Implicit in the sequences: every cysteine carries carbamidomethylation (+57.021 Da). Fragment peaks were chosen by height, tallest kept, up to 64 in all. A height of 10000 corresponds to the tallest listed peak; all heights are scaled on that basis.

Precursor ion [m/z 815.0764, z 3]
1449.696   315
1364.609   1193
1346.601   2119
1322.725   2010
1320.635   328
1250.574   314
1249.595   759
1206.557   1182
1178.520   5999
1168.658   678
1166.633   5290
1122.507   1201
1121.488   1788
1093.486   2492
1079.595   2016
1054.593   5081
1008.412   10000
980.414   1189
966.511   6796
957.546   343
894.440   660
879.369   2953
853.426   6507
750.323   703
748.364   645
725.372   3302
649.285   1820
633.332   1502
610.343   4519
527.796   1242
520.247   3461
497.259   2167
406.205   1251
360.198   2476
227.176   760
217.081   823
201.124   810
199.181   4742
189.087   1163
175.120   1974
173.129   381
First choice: RTMMETEEIGVSILQDLHGQR
Confidence: 99%
Molecular formula: C101H171N31O35S2 | Explained intensity: 79% | Cleavages seen: 16 of 20 | Neutral mass: 2442.207 Da | Order taken from the database: R1-M4, G19-Q20
Peaks accounted for: 173.13 [internal-SI-CO] | 175.12 [y1] | 199.18 [internal-IL-CO] | 201.12 [internal-SI] | 227.18 [internal-IL] | 360.20 [y3] | 497.26 [y4] | 520.25 [b4] | 610.34 [y5] | 649.29 [b5] | 725.37 [y6] | 750.32 [b6] | 853.43 [y7] | 879.37 [b7] | 966.51 [y8] | 980.41 [a8] | 1008.41 [b8] | 1079.60 [y9] | 1121.49 [b9] | 1166.63 [y10] | 1178.52 [b10] | 1322.73 [y12] | 1346.60 [b12-H2O] | 1364.61 [b12]

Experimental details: Organism of origin: Arabidopsis thaliana. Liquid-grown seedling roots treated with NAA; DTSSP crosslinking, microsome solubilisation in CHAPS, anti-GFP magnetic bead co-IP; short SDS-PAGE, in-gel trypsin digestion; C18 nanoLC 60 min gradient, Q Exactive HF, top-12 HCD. Experimental condition: strain: Col-0; material: roots; treatment: naphthyl acetic acid; dose: 5 µM; time: 3 days after treatment (17 days growth); medium: 0.3x Murashige and Skoog, 1% sucrose, liquid; extract: anti-GFP co-immunoprecipitation of crosslinked microsomes. Proteins were cut into peptides with trypsin.